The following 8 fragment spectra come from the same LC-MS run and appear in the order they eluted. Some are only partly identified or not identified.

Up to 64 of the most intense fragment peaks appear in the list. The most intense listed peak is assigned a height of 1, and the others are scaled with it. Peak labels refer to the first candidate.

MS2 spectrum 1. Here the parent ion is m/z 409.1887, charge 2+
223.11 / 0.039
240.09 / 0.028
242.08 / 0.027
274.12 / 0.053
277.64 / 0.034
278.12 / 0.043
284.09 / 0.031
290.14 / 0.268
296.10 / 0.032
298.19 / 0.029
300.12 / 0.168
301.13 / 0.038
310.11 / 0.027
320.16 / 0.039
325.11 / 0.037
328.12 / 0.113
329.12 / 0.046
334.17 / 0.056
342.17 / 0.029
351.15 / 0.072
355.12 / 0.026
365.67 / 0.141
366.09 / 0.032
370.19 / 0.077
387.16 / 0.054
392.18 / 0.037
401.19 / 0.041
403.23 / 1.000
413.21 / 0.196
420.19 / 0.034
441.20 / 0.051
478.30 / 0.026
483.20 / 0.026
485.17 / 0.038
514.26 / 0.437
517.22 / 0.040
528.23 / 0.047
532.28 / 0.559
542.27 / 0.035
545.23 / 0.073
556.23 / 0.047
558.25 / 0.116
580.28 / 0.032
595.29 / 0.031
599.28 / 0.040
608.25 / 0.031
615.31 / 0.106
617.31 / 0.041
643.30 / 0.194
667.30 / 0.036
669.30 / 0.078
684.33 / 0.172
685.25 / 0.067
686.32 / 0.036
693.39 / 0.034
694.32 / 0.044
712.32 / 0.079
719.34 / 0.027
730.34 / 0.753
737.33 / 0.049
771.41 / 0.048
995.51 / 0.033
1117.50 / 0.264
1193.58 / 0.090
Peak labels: y2 (290.14), y3 (403.23), y4 (532.28), y5 (615.31), y6 (730.34), y6^2+ (365.67), b5 (528.23), y4-H2O (514.26), y6-H2O (712.32)
Rank 1: SDT[-18.0106]ELDR (tentative); alternatively SD[-18.0106]TELDR (doubtful); alternatively SDTE[-18.0106]LDR (doubtful)
The doubt is over which residue is modified.

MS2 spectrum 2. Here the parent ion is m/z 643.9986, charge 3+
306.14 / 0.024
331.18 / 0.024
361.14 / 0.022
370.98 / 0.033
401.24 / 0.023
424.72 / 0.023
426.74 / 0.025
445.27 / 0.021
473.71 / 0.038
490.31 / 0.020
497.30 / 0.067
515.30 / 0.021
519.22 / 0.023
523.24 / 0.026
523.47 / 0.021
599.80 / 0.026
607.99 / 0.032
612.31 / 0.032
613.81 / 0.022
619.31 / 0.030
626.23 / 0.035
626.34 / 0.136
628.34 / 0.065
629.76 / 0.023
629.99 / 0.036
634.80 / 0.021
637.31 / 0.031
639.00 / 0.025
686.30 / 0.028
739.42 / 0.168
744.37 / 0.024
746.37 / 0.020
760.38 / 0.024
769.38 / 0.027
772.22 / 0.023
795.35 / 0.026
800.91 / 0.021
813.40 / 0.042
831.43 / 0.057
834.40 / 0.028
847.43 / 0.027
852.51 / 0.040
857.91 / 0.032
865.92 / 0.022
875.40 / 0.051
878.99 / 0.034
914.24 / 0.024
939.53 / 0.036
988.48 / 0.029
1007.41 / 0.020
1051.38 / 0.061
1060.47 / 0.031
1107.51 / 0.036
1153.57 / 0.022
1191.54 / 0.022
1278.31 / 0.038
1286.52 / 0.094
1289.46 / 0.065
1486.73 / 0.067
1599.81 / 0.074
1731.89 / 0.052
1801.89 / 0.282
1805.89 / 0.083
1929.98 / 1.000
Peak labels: y3 (497.30), y4 (626.34), y5 (739.42), y6 (852.51), y7 (939.53), y12 (1486.73), y13 (1599.81), y14^2+ (865.92), y15 (1801.89), b3 (331.18), b5 (515.30), b7 (760.38), b8 (831.43), y9-NH3 (1153.57), b6-NH3 (612.31), b8-H2O (813.40), b10-H2O (1060.47), p (1929.98)
Rank 1: KAMLANMAC[+57.0215]SLIEHK[+57.0215]R (doubtful); alternatively KAMLANMAC[+57.0215]SLIEH[+57.0215]KR (doubtful)
The doubt is over which residue is modified.

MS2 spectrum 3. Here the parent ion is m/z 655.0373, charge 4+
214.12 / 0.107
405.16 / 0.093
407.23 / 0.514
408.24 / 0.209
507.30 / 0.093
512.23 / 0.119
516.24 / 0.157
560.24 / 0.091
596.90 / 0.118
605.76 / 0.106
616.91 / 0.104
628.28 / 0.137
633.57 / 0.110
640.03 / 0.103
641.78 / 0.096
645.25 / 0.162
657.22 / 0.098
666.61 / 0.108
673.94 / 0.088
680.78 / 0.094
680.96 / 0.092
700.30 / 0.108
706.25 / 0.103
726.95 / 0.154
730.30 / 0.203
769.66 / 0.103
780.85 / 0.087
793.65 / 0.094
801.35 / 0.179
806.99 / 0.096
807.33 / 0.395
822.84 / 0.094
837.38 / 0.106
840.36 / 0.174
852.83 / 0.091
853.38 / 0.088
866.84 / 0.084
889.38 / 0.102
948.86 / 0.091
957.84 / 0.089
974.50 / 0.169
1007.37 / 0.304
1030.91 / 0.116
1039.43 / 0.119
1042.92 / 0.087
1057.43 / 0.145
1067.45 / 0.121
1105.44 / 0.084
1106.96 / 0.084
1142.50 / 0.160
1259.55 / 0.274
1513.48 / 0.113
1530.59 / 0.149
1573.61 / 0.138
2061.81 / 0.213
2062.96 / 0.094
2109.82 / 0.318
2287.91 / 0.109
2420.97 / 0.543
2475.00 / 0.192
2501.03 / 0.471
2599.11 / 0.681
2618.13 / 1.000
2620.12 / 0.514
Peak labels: nothing assigned
Rank 1: none found

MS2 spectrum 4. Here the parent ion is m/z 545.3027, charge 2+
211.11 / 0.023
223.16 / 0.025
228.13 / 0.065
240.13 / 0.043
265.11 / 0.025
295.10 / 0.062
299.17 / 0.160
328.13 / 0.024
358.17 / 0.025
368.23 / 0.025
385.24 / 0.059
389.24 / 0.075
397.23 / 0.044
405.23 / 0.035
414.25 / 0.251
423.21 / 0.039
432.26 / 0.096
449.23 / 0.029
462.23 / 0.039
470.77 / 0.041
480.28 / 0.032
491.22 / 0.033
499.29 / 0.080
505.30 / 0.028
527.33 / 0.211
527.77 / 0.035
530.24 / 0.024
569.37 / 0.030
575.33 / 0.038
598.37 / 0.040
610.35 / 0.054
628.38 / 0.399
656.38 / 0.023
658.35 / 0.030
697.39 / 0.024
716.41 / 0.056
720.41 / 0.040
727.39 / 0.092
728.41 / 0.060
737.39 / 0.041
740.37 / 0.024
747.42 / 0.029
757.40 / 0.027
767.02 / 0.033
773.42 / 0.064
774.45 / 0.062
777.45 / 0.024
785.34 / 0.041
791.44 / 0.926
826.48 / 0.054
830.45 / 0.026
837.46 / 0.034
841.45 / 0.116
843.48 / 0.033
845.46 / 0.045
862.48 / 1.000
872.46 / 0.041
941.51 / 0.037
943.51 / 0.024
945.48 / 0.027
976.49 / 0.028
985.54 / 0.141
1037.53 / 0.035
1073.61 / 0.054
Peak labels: y4 (414.25), y5 (527.33), y6 (628.38), y7 (791.44), y8 (862.48), b2 (228.13), b3 (299.17), b4 (462.23), y7-H2O (773.42), y8-NH3 (845.46), b2-NH3 (211.11), b6-H2O (658.35), int(GLS[-18.0106]) (240.13)
Rank 1: NLAYTIGLS[-18.0106]R (fairly confident)

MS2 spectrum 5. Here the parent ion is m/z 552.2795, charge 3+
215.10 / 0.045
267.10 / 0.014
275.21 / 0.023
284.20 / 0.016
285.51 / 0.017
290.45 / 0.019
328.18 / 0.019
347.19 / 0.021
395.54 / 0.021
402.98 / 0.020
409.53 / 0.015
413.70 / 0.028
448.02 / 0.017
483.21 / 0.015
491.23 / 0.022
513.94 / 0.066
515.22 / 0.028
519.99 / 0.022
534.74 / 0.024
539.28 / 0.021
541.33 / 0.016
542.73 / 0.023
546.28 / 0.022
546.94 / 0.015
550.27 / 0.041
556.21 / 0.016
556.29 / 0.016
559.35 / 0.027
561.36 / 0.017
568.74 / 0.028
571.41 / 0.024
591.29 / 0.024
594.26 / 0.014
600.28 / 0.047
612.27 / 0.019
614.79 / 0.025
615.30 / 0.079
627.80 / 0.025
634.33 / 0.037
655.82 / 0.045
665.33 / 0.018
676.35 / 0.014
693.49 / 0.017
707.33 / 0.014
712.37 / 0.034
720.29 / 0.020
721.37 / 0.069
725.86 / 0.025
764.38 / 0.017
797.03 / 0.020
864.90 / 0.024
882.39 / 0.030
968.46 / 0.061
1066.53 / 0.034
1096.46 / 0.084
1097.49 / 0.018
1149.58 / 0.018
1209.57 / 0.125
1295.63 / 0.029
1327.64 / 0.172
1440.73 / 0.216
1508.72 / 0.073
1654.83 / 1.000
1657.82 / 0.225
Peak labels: y3 (347.19), y5 (559.35), y9^2+ (550.27), y10^2+ (614.79), y11 (1327.64), y12 (1440.73), y13^3+ (513.94), b2 (215.10), b3 (328.18), b5 (556.29), b9 (1096.46), b10 (1209.57), b13 (1508.72), y5-H2O (541.33), y11-NH3^2+ (655.82), p-H2O^3+ (546.28), p (1654.83), int(IVA) (284.20)
Rank 1: DVIVELPYEIVAEK, carrying a calcium ion in place of two protons (+37.947 Da) at an undetermined site (fairly confident)

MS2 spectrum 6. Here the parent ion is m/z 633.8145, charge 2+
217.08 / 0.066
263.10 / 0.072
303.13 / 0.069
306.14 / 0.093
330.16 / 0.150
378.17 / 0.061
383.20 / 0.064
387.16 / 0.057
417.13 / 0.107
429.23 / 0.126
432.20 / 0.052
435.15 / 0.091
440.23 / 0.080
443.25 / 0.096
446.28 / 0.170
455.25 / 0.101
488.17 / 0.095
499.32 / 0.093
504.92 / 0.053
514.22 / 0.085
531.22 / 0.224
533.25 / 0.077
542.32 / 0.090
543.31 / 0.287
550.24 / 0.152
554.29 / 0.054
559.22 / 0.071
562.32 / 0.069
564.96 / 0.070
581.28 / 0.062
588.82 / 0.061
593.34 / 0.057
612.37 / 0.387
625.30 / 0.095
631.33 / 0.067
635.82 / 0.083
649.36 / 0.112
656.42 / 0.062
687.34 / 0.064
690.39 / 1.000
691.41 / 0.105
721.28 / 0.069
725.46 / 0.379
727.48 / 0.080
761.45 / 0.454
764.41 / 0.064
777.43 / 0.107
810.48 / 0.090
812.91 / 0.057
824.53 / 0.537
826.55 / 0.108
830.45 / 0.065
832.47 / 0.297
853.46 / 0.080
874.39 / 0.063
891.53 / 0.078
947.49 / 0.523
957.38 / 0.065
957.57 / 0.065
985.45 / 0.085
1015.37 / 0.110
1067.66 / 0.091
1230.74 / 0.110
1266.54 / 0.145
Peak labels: y3 (446.28), y4 (593.34), y5 (690.39), y6 (761.45), y7 (832.47), y8 (947.49), b4 (435.15), b5-H2O (488.17), b6-H2O (559.22), p-NH3^2+ (625.30)
Rank 1: N[+0.9840]GFDAAPFWLK (fairly confident)

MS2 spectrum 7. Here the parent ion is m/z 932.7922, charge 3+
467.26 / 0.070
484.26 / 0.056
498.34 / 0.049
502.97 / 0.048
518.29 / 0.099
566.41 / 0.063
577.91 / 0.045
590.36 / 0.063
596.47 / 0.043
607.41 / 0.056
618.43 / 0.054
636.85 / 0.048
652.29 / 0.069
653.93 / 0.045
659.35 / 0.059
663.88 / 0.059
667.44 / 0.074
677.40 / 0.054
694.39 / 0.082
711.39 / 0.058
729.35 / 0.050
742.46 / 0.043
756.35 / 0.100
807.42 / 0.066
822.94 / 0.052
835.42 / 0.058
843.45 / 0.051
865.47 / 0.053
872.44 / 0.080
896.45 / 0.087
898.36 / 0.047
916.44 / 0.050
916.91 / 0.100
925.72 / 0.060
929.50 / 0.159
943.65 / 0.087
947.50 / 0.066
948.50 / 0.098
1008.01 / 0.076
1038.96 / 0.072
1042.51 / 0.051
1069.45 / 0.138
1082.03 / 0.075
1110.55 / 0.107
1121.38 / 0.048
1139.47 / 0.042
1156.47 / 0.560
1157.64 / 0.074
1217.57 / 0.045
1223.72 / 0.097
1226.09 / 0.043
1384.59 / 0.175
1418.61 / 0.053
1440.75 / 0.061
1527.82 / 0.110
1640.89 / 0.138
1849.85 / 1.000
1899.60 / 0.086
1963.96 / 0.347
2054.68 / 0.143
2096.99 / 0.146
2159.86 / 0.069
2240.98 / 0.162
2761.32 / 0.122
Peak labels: y7 (898.36), y9 (1069.45), y10 (1156.47), y16 (1849.85), b5 (518.29), b9 (947.50), b11 (1157.64), b14 (1527.82), b15 (1640.89), y16-H2O^2+ (916.44), y16-NH3^2+ (916.91), b9-H2O (929.50), int(PIQQ) (467.26), int(PIQQNL) (694.39)
Rank 1: FSIGINAMLPIQQNLSNGN[+0.9840]MEANYR (tentative); alternatively FSIGINAMLPIQQNLSNGNMEAN[+0.9840]YR (doubtful); alternatively FSIGINAMLPIQQNLSN[+0.9840]GNMEANYR (doubtful)
The doubt is over which residue is modified.

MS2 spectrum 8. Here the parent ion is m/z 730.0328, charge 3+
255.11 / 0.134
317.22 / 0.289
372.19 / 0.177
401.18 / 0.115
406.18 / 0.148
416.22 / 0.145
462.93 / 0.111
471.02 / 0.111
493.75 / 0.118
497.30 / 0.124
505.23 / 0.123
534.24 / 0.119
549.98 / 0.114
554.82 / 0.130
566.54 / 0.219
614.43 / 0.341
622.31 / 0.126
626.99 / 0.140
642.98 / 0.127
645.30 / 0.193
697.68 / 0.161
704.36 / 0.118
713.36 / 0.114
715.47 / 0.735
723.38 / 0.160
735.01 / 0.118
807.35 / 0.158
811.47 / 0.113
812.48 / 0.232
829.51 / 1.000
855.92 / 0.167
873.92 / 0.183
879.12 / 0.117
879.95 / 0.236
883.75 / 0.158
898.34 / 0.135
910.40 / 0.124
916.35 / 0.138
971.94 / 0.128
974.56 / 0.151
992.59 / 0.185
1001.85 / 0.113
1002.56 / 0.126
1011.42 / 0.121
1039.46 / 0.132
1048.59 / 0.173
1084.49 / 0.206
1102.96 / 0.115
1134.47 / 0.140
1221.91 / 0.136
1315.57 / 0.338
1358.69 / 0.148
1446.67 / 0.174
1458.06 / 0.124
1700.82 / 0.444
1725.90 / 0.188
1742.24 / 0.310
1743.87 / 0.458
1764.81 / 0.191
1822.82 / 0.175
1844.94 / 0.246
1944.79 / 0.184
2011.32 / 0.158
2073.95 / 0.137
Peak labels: y3 (317.22), y6 (614.43), y7 (715.47), y8 (829.51), y9 (992.59), b8 (807.35), b10 (1011.42), y8-NH3 (812.48), y9-H2O (974.56)
Rank 1: TDGAVPEIFGANYNTLLAGIK, carrying an aluminium ion in place of three protons (+23.958 Da) at an undetermined site (tentative)

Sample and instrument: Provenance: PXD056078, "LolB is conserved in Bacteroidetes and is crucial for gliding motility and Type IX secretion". Taxon: Flavobacterium johnsoniae. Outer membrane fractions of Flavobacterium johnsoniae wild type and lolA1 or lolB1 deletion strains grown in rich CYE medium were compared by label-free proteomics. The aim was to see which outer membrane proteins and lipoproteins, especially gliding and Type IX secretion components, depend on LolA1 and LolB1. Digestion: trypsin. Data acquired on timsTOF Pro.